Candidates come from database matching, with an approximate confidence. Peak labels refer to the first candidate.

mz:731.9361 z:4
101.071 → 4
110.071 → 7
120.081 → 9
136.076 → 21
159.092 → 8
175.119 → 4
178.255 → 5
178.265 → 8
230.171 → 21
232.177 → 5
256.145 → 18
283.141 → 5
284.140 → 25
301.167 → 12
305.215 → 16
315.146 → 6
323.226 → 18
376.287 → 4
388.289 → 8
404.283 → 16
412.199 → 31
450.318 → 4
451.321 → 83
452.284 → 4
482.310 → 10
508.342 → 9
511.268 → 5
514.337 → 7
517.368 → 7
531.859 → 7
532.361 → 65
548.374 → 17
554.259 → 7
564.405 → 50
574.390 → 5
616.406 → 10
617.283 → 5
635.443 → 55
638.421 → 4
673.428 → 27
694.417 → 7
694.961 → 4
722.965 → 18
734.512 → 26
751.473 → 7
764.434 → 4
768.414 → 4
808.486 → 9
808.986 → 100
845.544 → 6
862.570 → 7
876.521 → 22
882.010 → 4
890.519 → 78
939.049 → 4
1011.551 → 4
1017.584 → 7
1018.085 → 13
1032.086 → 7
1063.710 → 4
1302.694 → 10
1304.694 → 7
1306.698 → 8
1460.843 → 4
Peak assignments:
451.321 → y1
564.405 → y2
635.443 → y3
734.512 → y4
862.570 → y5
404.283 → b1
517.368 → b2
574.390 → b3
1063.710 → b5
532.361 → b5 2+
616.406 → b7 2+
673.428 → b8 2+
722.965 → b9 2+
751.473 → b10 2+
808.986 → b11 2+
890.519 → b12 2+
939.049 → b13 2+
1032.086 → b14 2+
845.544 → y5-NH3
882.010 → b12-NH3 2+
376.287 → a1
256.145 → int. PW-CO
283.141 → int. PAN
284.140 → int. PW
315.146 → int. WQ
412.199 → int. PWQ
511.268 → int. PWQV
554.259 → int. PANVGD
101.071 → imm Q
136.076 → imm Y
159.092 → imm W
305.215 → cleaved tag
Candidates:
1) [+304.2071]-VIGGK[+304.2071]PANVGDYPWQVAIK[+304.2071], probability 99%
Modified residues: a TMTpro tag on the N-terminus, a TMTpro tag on K5 and a TMTpro tag on K19 | Precursor error: +1.6 ppm | Backbone bonds with an ion: 16 of 18 | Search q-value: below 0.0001 | Taxon: Mus musculus | Precursor neutral mass: 2923.715 Da

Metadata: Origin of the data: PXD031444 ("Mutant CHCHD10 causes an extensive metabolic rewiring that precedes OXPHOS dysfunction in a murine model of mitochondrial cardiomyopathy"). The sample was sourced from Mus musculus. Sample details: material: heart. For digestion, trypsin was used. The fragmentation method was HCD, and the measurements were made on Orbitrap Fusion Lumos.